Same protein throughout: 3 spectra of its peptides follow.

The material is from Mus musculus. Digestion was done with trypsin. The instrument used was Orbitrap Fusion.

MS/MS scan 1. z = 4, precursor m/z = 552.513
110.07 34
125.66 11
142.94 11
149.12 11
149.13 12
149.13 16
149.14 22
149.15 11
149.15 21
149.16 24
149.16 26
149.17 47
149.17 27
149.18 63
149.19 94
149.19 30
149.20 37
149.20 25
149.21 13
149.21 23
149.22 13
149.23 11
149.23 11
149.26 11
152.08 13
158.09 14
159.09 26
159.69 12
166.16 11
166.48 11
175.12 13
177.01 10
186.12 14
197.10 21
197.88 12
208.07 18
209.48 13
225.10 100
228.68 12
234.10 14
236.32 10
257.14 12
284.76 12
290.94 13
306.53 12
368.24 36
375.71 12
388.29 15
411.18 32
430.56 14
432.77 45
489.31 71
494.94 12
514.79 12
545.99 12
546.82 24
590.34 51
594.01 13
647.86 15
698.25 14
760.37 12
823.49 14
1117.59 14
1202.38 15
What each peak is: y1 +R (175.12) | y4²⁺ +K[TMTpro]GA (368.24) | y5²⁺ +E (432.77) | y6²⁺ +L (489.31) | y7²⁺ +D (546.82) | y8²⁺ +S (590.34) | y9²⁺ +D (647.86) | b2 +SH (225.10) | b3 +W (411.18) | b6 +DDG (698.25) | y1-NH3 (158.09) | a2 (197.10) | imm H (110.07) | imm W (159.09)
Putative peptide: SHWDDGTNDSDLEK[TMTpro]GAR 99%

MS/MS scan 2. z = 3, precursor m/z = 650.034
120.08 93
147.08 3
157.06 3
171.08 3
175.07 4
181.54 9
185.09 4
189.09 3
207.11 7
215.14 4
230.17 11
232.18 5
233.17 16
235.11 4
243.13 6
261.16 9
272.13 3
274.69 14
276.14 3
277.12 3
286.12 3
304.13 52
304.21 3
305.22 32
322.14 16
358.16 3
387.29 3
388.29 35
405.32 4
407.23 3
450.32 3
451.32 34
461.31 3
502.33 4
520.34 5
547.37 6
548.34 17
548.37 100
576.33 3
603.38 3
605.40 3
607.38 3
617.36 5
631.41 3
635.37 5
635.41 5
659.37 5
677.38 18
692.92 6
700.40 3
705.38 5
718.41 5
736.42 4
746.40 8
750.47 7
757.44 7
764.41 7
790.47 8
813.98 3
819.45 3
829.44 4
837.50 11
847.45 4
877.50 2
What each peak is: y1 +K[TMTpro] (451.32) | y2 +P (548.37) | y2²⁺ (274.69) | y4 +TT (750.47) | y5 +S (837.50) | y6²⁺ +K[TMTpro] (635.41) | y7²⁺ +D (692.92) | y8²⁺ +E (757.44) | y9²⁺ +L (813.98) | b2 +SS (175.07) | b3 +F (322.14) | y3-H2O (631.41) | b2-H2O (157.06) | b3-H2O (304.13) | a2 (147.08) | int. ST-H2O (171.08) | int. ST (189.09) | int. SF-CO (207.11) | int. LE-CO (215.14) | int. FL-CO (233.17) | int. SF (235.11) | int. LE (243.13) | int. FL (261.16) | int. LED (358.16) | int. K[TMTpro]S-H2O (502.33) | int. K[TMTpro]S (520.34) | int. DK[TMTpro] (548.34) | int. DK[TMTpro]S-H2O (617.36) | int. DK[TMTpro]S (635.37) | int. EDK[TMTpro]-H2O (659.37) | int. EDK[TMTpro] (677.38) | int. DK[TMTpro]ST (736.42) | int. EDK[TMTpro]S (764.41) | int. LEDK[TMTpro] (790.47) | imm F (120.08) | tag ion (305.22)
Putative peptide: SSFLEDK[TMTpro]STTPK[TMTpro] 99%

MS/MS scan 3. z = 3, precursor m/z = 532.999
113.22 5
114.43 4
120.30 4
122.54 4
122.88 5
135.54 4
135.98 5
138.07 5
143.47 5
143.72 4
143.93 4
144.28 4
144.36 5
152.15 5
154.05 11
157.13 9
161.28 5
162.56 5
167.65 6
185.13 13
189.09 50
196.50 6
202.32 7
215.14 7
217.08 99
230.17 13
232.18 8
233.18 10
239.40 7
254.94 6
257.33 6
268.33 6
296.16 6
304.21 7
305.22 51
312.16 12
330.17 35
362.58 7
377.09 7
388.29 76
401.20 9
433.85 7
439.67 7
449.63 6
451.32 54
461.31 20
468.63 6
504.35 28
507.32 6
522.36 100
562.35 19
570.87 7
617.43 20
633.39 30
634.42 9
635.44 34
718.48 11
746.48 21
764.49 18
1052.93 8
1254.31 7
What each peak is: y1 +K[TMTpro] (451.32) | y2 +A (522.36) | y3 +L (635.44) | y4 +E (764.49) | y6²⁺ +AK[TMTpro] (634.42) | b2 +SE (217.08) | b3 +L (330.17) | b4 +A (401.20) | y2-H2O (504.35) | y3-H2O (617.43) | y4-H2O (746.48) | b3-H2O (312.16) | a2 (189.09) | int. LA-CO (157.13) | int. LA (185.13) | int. K[TMTpro]E (562.35) | int. AK[TMTpro]E (633.39) | tag ion (305.22)
Putative peptide: SELAK[TMTpro]ELAK[TMTpro] 99%

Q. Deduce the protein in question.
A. Microtubule-associated protein 1A (Map1a, Q9QYR6).